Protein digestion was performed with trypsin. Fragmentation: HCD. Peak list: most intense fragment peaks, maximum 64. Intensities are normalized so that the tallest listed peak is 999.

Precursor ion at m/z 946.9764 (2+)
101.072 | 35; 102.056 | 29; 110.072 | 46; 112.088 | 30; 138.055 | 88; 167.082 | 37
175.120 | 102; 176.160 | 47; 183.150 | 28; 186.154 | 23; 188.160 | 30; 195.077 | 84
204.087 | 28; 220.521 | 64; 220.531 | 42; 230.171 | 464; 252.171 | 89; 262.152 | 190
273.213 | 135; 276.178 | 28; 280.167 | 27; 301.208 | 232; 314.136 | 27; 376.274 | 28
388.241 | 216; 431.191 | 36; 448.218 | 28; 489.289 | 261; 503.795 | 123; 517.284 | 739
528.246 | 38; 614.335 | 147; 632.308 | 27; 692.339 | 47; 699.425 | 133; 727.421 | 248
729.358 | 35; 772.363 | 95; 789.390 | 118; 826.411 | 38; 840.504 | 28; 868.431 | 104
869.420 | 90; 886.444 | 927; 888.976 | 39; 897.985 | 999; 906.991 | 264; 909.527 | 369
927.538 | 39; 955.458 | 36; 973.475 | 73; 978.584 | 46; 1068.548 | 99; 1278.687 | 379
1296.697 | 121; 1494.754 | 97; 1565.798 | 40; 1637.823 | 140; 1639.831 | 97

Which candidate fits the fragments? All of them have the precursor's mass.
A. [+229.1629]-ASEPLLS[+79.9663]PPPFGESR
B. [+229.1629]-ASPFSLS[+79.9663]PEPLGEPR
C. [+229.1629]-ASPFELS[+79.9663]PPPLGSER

Answer: A
Matched ions (b and y): 12 for A, 3 for B and 4 for C.

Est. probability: 0.99
Assigned peaks:
- 175.120: y1+
- 262.152: y2+
- 448.218: y4+
- 692.339: y6+
- 789.390: y7+
- 886.444: y8+
- 301.208: b1+
- 388.241: b2+
- 517.284: b3+
- 614.335: b4+
- 727.421: b5+
- 840.504: b6+
- 431.191: y4-NH3+
- 772.363: y7-NH3+
- 868.431: y8-H2O+
- 869.420: y8-NH3+
- 955.458: y9-H3PO4+
- 1068.548: y10-H3PO4+
- 1278.687: y12-H3PO4+
- 1494.754: y14-H3PO4+
- 909.527: b7-H3PO4+
- 273.213: a1+
- 489.289: a3+
- 699.425: a5+
- 897.985: prec-H3PO4++
- 314.136: internal SEP
- 528.246: internal PPFGE
- 102.056: imm E
- 112.088: imm R-NH3
- 230.171: whole tag